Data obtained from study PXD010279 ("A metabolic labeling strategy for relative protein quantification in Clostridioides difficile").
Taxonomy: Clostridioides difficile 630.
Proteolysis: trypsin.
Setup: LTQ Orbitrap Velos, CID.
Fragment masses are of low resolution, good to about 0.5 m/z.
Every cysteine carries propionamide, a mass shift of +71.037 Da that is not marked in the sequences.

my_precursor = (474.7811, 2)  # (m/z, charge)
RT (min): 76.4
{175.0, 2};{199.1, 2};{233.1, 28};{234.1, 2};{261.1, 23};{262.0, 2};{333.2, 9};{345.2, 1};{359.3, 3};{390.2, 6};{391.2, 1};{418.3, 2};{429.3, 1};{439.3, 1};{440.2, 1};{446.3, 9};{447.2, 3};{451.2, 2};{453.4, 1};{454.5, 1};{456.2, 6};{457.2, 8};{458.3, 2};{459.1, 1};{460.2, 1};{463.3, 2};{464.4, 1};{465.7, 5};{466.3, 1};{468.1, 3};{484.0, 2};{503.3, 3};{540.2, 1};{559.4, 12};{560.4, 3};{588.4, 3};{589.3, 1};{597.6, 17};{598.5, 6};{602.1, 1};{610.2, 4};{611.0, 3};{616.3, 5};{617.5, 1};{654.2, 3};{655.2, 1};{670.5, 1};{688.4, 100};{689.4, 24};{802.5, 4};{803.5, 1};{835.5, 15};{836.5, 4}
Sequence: LFELLWK (0.99)
Modified residues: none
Elemental formula: C49H73N9O10
Precursor mass error: -0.4 ppm
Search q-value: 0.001
Source protein: Uncharacterized protein (CD630_27160, Q183F1)
Location: 588-594
Organism: Clostridioides difficile
Order not fixed by the main ion series: none
Ion assignments: 233.1 a2, 261.1 b2, 333.2 y2, 390.2 b3, 391.2 b3 isotope, 418.3 y6++, 446.3 y3, 447.2 y3 isotope, 465.7 prec-H2O++, 503.3 b4, 559.4 y4, 560.4 y4 isotope, 588.4 a5, 616.3 b5, 617.5 b5 isotope, 688.4 y5, 689.4 y5 isotope, 802.5 b6, 803.5 b6 isotope, 835.5 y6, 836.5 y6 isotope